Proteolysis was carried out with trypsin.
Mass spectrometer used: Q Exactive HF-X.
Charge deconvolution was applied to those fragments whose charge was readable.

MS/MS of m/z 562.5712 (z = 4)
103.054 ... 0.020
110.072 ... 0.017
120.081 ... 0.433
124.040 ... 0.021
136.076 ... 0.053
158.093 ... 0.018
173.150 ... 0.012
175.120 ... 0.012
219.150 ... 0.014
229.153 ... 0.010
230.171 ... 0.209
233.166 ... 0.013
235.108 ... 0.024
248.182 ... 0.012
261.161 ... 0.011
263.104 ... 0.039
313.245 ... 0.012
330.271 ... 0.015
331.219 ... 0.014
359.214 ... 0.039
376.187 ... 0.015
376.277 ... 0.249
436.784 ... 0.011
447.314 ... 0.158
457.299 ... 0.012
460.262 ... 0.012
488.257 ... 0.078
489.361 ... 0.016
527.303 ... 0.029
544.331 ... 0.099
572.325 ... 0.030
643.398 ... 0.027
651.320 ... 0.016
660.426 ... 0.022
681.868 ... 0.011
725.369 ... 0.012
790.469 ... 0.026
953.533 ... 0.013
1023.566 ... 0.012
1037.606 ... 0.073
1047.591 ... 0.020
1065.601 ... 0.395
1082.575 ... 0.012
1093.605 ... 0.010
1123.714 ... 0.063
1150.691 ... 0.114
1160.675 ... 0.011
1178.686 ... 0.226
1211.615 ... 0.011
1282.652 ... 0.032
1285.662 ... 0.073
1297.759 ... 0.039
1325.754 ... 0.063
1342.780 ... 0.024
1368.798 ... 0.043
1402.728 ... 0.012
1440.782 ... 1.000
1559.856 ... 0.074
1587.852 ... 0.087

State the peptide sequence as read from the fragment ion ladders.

From precursor m/z 562.5712 and charge 4+, the neutral mass comes to 2246.256 Da.

y ladder, starting at 19.018 for water plus a proton, read from the C-terminus:
y1 376.277: +357.259 = K(+229.16)
y2 447.314: +71.037 = A
y4 660.426: +213.112 = possibly G + R, or N + V (order not shown)
Step from the final y ion to the whole peptide (MH+): 1586.84 = an unread stretch

Take a proton (1.007) as the start and read the b series from the N-terminus:
b1 359.214: +358.207 = E with the terminal +229.16
b2 488.257: +129.043 = E
b3 651.320: +163.063 = Y
b5 1065.601: +414.281 = possibly G + K(+229.16) (order not shown)
b6 1178.686: +113.085 = L/I
b7 1325.754: +147.068 = F
b8 1440.782: +115.028 = D
b9 1587.852: +147.070 = F

That gives (+229.16)-EEY[414.281 Da]LFDF[213.112 Da]AK(+229.16); these steps do not settle the rest. Any L could be I.

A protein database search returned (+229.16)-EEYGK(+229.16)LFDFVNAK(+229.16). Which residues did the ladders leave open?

The gap of 414.281 is GK(+229.16), calculated 414.279.
The gap of 213.112 is VN, calculated 213.111.
Whole peptide: calculated 2246.256 Da, measured 2246.256.

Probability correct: 99%
Annotated peaks: b8 at 1440.782, imm. F at 120.081, b5 at 1065.601, y1 at 376.277, b6 at 1178.686, intact tag at 230.171, y2 at 447.314, a6 at 1150.691, y3-NH3 at 544.331, b9 at 1587.852, b2 at 488.257, a9 at 1559.856, a5 at 1037.606, b7 at 1325.754, imm. Y at 136.076, FD internal at 263.104, a7 at 1297.759, b1 at 359.214, y4-NH3 at 643.398, y5-NH3 at 790.469, FD-CO internal at 235.108, y4 at 660.426, b5-H2O at 1047.591, b3 at 651.320, LFD internal at 376.187, a1 at 331.219, LF-CO internal at 233.166, a2 at 460.262, b6-H2O at 1160.675, LF internal at 261.161